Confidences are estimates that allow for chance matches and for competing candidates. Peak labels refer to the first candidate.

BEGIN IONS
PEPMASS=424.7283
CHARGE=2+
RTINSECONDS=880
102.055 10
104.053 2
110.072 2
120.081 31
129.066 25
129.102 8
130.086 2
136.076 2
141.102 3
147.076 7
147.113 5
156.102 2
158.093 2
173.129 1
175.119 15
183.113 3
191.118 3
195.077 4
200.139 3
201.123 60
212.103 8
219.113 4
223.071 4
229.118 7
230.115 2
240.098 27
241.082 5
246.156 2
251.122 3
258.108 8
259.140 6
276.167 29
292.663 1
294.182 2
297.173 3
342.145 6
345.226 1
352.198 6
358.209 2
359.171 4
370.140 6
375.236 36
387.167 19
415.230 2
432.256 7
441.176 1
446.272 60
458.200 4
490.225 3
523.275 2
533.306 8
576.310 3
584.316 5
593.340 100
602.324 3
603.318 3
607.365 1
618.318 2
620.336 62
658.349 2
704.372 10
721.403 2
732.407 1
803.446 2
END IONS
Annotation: 175.119 (y1 +R); 345.226 (y3 +GI); 432.256 (y4 +S); 533.306 (y5 +T); 620.336 (y6 +S); 229.118 (b2 +DI); 158.093 (y1-NH3); 415.230 (y4-NH3); 602.324 (y6-H2O); 358.209 (y7-H2O++); 201.123 (a2)
Interpretation: DISTSGIR
Probability: 99%
Elemental formula: C34H61N11O14
Monoisotopic mass: 847.4399 Da
Precursor mass error: +2.5 ppm
Bond coverage: 5 of 7
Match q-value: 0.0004
From protein: Restriction modification system DNA specificity domain (Amuc_1914, B2UNL1)
Position in protein: 40-47
Taxon: Akkermansia muciniphila
Precursor neutral mass: 847.442 Da
Stretches of unproven order: D1-I2, G6-I7
Likely co-fragmented peptide: EQFAVTR (2+), giving 258.108 (b2); 276.167 (y2); 375.236 (y3); 446.272 (y4); 593.340 (y5); 721.403 (y6)

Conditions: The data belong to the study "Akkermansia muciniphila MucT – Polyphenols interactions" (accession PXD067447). Species sampled: Akkermansia muciniphila ATCC BAA-835. Sample details: strain: MucT (ATCC BAA-835); material: cells; medium: basal medium; treatment: vehicle control; time: 21 h. Protein digestion was performed with trypsin. For these measurements the instrument was Orbitrap Exploris 480 and fragmentation was done by HCD.